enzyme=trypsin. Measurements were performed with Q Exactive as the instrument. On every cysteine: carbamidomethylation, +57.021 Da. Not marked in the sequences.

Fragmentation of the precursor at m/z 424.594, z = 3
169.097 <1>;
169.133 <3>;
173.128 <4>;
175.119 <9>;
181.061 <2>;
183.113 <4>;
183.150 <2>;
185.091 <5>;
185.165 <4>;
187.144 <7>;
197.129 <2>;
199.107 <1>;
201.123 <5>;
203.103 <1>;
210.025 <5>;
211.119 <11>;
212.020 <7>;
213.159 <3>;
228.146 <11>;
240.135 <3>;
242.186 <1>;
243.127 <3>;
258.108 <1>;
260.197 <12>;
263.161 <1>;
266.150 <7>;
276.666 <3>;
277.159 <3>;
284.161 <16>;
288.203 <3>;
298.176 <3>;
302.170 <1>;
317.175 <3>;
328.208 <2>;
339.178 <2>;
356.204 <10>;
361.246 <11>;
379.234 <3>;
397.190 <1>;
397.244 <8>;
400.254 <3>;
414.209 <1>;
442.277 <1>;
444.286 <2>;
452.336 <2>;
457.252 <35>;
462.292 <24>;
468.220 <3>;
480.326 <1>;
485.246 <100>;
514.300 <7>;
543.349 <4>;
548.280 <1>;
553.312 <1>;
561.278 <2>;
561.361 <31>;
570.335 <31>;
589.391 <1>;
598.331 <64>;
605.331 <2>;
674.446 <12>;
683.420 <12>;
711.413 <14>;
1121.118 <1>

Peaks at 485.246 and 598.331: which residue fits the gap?
The residue matching the gap of 113.085 is leucine or isoleucine (L/I), residue mass 113.084.

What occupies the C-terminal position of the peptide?
The residue is lysine (K).

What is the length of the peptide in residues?
11 residues long.

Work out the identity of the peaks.
173.128 → internal-VT-CO
183.113 → internal-VT-H2O
185.091 → internal-TT-H2O
185.165 → internal-IV-CO
201.123 → internal-VT
203.103 → internal-TT
211.119 → b2-NH3
213.159 → internal-IV
228.146 → b2
242.186 → y2-H2O
243.127 → b4(2+)
258.108 → internal-QE
260.197 → y2
284.161 → internal-VTT-H2O
302.170 → internal-VTT
328.208 → a3
339.178 → b3-NH3
356.204 → b3
361.246 → y3
414.209 → internal-RQE
444.286 → y4-H2O
457.252 → a4
462.292 → y4
468.220 → b4-NH3
485.246 → b4
514.300 → y9-NH3(2+)
543.349 → y5-H2O
561.361 → y5
570.335 → a5
598.331 → b5
674.446 → y6
683.420 → a6
711.413 → b6

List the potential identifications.
ARQELIVTTIK 0.99

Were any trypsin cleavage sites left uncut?
1; cleavage was missed after R2.

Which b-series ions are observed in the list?
b2, b3, b4, b5 and b6.